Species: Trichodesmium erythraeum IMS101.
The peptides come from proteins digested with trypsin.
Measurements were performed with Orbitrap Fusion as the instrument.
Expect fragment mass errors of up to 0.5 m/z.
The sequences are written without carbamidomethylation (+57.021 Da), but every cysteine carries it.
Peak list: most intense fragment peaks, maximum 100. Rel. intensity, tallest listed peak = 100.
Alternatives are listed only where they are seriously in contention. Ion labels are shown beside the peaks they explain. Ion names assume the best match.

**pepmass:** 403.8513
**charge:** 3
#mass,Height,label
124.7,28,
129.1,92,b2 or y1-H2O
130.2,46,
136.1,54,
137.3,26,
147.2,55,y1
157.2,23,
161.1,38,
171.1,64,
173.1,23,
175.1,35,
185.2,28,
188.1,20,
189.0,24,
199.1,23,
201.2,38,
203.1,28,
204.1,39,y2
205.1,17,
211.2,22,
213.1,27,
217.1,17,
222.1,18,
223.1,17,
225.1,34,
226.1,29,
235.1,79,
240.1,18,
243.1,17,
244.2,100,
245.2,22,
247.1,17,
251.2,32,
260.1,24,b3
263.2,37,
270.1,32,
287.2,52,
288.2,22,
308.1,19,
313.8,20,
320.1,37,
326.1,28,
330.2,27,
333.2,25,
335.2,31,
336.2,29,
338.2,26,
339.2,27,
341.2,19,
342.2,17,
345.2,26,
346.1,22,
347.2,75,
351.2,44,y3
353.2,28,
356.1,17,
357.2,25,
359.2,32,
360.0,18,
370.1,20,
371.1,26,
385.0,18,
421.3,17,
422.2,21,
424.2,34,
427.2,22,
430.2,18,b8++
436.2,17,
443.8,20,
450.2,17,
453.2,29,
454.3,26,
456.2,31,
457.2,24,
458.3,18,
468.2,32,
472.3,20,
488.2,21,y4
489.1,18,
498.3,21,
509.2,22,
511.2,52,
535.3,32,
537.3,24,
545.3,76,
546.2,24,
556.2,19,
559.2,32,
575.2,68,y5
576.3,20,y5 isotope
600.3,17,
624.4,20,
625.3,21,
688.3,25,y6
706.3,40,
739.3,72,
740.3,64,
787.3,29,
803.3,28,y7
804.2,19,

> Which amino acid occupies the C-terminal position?
Residue: lysine (K).

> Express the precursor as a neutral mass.
1208.532 Da. Working: subtract the proton mass 1.00728 from the m/z, then multiply by 3.

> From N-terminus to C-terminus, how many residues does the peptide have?
Length: 11 residues.

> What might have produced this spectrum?
AGMFDISHM(ox)GK
Probability correct: 99%

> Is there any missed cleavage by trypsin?
Zero.